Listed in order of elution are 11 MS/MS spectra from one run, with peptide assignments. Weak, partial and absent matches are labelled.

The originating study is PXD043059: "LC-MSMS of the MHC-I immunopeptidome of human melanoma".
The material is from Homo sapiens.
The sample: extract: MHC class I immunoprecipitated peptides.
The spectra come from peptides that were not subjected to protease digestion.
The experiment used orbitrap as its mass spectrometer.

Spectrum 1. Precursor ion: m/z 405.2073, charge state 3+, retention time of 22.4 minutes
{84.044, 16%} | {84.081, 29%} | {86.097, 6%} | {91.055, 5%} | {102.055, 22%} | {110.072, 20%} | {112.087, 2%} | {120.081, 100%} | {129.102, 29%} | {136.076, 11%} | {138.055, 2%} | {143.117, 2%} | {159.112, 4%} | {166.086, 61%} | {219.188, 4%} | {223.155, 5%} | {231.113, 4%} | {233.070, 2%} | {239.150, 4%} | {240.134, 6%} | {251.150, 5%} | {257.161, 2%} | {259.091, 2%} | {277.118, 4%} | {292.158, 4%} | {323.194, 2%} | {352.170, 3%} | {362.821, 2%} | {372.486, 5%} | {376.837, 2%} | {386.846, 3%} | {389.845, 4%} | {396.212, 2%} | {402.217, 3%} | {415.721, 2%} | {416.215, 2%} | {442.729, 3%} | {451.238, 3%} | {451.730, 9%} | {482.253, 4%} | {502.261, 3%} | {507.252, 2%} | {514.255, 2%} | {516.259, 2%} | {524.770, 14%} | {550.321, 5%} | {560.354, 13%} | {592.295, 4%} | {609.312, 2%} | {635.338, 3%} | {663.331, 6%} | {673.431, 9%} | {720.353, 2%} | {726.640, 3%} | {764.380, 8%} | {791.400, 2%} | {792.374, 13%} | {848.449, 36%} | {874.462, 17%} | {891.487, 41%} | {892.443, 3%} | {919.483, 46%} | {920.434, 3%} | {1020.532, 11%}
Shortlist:
#1 KQHRPSNAEF: 0.95
Chemical formula: C52H80N18O16
Calculated monoisotopic mass: 1212.6000 Da
Measured neutral mass: 1212.600 Da
Fragment assignments: y1 at 166.086; b2 at 257.161; b4 at 550.321; b7 at 848.449; b8 at 919.483; b9²⁺ at 524.770; y2-H2O at 277.118; b2-H2O at 239.150; b2-NH3 at 240.134; b2-H2O²⁺ at 120.081; b7-H2O²⁺ at 415.721; b7-NH3²⁺ at 416.215; b8-H2O²⁺ at 451.238; b8-NH3²⁺ at 451.730; b9-NH3²⁺ at 516.259; a8 at 891.487; imm. E-H2O at 84.044; imm. K-NH3 at 84.081; imm. E at 102.055; imm. H at 110.072; imm. R-NH3 at 112.087

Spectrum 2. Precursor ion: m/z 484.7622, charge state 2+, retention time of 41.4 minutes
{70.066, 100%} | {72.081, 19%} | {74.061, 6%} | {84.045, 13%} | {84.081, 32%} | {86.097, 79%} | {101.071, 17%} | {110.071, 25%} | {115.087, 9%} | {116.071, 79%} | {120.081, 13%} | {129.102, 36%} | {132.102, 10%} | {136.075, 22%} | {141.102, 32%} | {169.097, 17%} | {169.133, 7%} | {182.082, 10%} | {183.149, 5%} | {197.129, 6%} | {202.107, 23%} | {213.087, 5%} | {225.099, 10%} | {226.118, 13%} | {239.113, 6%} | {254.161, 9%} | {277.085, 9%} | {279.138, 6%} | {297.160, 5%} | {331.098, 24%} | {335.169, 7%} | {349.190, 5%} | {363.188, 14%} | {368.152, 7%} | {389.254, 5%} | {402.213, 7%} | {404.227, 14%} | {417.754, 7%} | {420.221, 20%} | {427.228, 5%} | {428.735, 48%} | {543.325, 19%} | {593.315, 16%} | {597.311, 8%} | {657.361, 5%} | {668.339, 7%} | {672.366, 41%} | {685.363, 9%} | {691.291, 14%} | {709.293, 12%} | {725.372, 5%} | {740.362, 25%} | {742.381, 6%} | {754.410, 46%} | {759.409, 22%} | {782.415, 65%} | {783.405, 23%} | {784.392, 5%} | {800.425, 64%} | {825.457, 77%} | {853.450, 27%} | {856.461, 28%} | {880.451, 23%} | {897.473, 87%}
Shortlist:
#1 APQETRGIP: 0.95
Chemical formula: C41H69N13O14
Calculated monoisotopic mass: 967.5087 Da
Measured neutral mass: 967.510 Da
Fragment assignments: y1 at 116.071; y5 at 543.325; y6 at 672.366; y7 at 800.425; y8 at 897.473; b2 at 169.097; b3 at 297.160; b7 at 740.362; b8 at 853.450; b8²⁺ at 427.228; y7-H2O at 782.415; y7-NH3 at 783.405; y8-NH3 at 880.451; a2 at 141.102; a8 at 825.457; internal-PQ at 226.118; imm. P at 70.066; imm. T at 74.061; imm. E-H2O at 84.045; imm. L/I at 86.097; imm. Q at 101.071

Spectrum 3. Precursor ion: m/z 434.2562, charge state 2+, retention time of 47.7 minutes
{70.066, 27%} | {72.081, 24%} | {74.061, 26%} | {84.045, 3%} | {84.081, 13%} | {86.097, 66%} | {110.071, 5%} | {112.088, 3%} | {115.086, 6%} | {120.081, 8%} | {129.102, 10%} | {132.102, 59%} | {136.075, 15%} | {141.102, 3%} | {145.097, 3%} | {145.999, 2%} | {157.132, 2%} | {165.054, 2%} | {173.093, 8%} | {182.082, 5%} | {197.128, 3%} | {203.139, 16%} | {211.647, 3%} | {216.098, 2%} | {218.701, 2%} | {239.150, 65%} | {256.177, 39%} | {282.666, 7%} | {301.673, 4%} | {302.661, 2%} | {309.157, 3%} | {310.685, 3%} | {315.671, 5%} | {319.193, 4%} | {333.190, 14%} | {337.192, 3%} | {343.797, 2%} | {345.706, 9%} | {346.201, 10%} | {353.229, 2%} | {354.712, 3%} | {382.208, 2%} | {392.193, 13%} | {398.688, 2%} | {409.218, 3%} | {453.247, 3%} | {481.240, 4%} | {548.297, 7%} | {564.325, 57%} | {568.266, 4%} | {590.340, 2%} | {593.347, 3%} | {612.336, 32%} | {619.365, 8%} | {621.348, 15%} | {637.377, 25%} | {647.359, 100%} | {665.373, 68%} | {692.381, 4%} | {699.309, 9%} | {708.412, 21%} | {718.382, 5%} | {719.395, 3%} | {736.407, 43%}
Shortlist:
#1 VRPPNTAL: 0.70
Measured neutral mass: 866.498 Da
Fragment assignments: y1 at 132.102; y2 at 203.139; y6 at 612.336; b2 at 256.177; b3 at 353.229; b5 at 564.325; b5²⁺ at 282.666; b6 at 665.373; b6²⁺ at 333.190; b7 at 736.407; b2-NH3 at 239.150; b6-H2O at 647.359; a6 at 637.377; a7 at 708.412; internal-TA-CO at 145.097; internal-TA at 173.093; internal-NT at 216.098; internal-PPN at 309.157; internal-PPNTA at 481.240; imm. P at 70.066; imm. V at 72.081; imm. T at 74.061; imm. L/I at 86.097; imm. R-NH3 at 112.088

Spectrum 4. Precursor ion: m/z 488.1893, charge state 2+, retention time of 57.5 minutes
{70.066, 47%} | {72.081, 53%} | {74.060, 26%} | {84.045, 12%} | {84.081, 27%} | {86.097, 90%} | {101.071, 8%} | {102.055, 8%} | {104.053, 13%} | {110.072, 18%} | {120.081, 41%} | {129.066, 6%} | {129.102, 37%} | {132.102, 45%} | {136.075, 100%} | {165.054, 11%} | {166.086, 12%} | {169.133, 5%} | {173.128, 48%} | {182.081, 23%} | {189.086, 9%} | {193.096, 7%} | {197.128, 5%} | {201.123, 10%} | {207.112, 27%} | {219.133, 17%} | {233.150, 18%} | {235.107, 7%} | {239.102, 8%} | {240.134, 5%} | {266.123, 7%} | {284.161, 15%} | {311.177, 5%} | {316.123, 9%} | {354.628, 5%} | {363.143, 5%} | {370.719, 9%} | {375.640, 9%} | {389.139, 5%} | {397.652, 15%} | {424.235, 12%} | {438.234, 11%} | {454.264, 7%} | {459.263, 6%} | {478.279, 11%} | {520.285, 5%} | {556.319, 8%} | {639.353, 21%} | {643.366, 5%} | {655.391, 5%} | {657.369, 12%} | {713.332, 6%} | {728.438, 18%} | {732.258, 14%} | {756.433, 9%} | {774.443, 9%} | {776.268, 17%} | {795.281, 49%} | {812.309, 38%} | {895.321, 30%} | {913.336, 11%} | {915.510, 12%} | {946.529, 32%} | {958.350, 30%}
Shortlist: no peptide assigned
Measured neutral mass: 974.364 Da

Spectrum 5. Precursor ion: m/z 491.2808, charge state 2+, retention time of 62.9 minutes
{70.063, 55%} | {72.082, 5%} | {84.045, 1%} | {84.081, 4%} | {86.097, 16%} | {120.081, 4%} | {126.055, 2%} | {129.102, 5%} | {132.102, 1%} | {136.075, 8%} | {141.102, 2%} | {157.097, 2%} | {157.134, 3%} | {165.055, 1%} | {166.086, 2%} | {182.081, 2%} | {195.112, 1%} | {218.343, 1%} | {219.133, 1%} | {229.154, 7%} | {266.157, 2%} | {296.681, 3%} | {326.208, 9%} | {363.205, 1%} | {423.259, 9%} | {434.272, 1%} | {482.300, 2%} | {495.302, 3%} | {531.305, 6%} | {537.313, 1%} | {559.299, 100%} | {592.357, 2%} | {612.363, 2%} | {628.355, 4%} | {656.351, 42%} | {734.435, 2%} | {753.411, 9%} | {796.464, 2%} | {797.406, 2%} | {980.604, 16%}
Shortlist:
#1 M(+15.99)IRAAPPPL: 0.75
#2 SLARMPPPL: 0.10
Different peptides fit this precursor.
Measured neutral mass: 980.547 Da
Fragment assignments, taking the likeliest candidate: y1 at 132.102; y2 at 229.154; y3 at 326.208; y4 at 423.259; b5 at 559.299; b6 at 656.351; b7 at 753.411; b5-CH4SO at 495.302; b6-CH4SO at 592.357; a5 at 531.305; a6 at 628.355; internal-PP at 195.112; internal-APPP at 363.205; imm. P at 70.063; imm. L/I at 86.097

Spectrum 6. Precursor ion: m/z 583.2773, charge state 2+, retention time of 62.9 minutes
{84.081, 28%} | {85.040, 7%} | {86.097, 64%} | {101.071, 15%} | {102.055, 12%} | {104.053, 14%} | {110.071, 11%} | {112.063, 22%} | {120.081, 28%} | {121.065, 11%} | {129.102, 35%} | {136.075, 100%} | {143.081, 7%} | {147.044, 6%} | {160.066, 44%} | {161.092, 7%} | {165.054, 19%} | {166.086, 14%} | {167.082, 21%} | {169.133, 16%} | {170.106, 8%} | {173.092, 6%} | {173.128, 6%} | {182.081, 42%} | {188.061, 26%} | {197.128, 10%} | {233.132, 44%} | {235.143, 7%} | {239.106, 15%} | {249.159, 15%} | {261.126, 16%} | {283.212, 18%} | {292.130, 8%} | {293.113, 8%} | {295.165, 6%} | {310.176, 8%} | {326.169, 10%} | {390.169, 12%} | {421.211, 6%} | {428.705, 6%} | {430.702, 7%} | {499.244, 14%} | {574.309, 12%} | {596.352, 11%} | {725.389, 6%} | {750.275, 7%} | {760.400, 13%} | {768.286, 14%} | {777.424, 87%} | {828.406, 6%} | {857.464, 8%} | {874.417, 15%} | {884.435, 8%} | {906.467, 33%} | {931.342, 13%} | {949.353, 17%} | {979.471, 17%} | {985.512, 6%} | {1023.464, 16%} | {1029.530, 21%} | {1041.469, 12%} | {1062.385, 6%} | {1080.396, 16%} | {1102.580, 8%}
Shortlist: unassigned
Measured neutral mass: 1164.540 Da

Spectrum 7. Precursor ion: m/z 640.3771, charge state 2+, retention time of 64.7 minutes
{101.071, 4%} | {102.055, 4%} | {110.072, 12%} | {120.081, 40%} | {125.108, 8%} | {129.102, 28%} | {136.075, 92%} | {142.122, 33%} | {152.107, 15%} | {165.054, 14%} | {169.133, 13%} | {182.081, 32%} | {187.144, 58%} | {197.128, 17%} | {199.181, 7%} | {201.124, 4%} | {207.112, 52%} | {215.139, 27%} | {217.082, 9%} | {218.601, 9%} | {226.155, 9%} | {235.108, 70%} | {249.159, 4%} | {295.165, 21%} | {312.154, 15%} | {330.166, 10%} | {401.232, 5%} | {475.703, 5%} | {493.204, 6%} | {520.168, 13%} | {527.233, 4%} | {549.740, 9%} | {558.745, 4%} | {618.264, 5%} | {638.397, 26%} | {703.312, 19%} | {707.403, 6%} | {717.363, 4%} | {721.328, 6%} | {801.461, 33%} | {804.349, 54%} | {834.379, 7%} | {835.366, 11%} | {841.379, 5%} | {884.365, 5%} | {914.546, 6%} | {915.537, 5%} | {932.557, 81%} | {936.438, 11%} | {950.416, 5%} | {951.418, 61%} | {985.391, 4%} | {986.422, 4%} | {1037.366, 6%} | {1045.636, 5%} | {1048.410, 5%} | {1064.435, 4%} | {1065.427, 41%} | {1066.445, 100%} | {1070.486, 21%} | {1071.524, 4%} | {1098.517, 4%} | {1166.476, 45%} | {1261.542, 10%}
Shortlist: unidentified
Measured neutral mass: 1278.740 Da

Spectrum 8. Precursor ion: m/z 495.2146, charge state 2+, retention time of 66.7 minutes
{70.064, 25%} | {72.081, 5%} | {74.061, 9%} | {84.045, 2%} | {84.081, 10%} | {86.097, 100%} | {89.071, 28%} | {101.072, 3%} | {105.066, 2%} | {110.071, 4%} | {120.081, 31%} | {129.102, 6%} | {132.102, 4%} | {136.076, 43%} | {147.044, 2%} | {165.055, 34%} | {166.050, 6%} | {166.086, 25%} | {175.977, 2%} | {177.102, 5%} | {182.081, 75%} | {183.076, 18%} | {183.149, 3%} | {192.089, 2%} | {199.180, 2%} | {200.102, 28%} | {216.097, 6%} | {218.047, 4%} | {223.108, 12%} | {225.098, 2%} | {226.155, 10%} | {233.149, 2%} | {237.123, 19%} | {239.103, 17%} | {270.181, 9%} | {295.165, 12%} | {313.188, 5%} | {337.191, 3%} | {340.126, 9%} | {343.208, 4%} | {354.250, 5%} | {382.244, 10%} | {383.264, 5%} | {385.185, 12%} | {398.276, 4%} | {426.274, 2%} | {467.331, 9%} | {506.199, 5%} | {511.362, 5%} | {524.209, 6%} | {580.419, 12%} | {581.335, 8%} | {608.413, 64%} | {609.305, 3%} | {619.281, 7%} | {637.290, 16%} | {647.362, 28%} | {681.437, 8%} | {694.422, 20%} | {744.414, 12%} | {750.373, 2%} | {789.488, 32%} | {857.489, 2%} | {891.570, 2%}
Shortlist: no peptide assigned
Measured neutral mass: 988.415 Da

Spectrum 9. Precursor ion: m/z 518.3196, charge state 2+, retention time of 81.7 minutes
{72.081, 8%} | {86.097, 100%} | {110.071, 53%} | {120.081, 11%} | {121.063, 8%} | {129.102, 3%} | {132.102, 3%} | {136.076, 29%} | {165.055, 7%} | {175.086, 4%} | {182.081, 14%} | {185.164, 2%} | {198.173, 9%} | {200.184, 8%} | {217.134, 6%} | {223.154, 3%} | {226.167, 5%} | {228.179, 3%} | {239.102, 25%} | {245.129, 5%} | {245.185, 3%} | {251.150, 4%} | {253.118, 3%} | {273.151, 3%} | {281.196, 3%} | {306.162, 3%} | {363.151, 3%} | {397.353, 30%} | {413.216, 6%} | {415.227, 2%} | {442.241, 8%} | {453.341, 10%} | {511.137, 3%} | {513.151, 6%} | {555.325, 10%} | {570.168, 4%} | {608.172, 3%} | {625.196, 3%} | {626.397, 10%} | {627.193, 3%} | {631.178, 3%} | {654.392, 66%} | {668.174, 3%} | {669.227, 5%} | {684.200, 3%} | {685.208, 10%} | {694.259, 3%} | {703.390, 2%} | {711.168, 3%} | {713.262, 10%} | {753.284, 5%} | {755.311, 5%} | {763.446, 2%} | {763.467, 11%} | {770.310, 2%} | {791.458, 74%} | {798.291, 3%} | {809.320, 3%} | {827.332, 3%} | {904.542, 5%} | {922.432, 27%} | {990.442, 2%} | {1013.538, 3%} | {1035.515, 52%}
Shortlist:
#1 RVADLVHIL: 0.60
Measured neutral mass: 1034.625 Da
Fragment assignments: y1 at 132.102; y2 at 245.185; b4 at 442.241; b5 at 555.325; b6 at 654.392; b7 at 791.458; b8 at 904.542; a2 at 228.179; a6 at 626.397; internal-HI-CO at 223.154; internal-HI at 251.150; imm. V at 72.081; imm. L/I at 86.097; imm. H at 110.071

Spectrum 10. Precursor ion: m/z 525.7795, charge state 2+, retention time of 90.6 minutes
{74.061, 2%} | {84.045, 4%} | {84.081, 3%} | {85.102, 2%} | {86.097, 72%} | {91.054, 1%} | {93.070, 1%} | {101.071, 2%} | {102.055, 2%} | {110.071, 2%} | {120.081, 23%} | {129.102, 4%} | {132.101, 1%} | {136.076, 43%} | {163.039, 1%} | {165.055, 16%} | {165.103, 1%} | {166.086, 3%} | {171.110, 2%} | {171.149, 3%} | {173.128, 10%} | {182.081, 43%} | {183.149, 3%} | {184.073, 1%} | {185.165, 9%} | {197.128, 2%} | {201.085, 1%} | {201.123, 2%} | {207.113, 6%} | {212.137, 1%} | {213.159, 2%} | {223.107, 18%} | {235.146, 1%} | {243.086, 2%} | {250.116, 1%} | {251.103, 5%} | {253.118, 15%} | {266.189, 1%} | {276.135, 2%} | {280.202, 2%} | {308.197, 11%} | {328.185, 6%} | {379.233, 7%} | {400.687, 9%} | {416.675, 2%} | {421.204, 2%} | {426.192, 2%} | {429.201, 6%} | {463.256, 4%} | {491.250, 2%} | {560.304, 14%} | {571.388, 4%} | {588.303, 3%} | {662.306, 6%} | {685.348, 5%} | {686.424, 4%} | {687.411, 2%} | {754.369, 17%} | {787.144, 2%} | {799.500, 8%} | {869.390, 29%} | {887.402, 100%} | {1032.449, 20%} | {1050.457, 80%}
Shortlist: unassigned
Measured neutral mass: 1049.544 Da

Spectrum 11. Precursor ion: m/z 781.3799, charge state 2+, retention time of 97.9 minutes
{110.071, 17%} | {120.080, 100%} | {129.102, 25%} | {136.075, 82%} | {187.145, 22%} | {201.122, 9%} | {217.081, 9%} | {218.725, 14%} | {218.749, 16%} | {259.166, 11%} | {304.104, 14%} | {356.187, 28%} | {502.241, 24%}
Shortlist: none found
Measured neutral mass: 1560.745 Da